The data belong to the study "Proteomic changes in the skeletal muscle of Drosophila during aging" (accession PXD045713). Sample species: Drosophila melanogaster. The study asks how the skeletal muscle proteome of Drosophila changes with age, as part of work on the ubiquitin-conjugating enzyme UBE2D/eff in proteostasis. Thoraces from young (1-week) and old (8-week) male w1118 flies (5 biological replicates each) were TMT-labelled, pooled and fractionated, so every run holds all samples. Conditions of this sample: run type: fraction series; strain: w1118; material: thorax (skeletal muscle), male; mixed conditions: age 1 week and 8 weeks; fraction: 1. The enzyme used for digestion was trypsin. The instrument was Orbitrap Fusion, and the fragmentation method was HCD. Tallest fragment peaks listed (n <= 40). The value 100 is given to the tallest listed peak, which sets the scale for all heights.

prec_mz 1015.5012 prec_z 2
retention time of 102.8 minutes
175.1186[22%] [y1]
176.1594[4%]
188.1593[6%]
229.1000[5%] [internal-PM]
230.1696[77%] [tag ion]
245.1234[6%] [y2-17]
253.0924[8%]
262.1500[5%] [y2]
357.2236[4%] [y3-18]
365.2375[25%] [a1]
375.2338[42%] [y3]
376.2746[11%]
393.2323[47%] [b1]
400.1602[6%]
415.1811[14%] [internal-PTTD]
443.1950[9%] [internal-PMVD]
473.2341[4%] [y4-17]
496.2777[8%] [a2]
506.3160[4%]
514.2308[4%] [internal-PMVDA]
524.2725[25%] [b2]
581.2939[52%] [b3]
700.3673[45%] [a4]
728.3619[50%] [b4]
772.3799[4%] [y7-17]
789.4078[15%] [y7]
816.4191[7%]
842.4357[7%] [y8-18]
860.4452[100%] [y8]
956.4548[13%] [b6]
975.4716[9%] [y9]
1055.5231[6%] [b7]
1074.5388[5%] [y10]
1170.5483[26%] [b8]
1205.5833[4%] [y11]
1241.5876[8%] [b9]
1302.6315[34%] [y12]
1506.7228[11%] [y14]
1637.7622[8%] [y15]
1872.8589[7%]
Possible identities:
1) [TMT6plex]-YMGFPMVDAPTTDISR (99%)
Modified residues: a TMT 6/10/11-plex tag on the N-terminus
Monoisotopic mass: 2028.9852 Da
Precursor mass error: +1.3 ppm
Bonds covered: 12 of 15
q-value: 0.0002
Measured neutral mass: 2028.988 Da
Order not shown by the fragments: P10-D13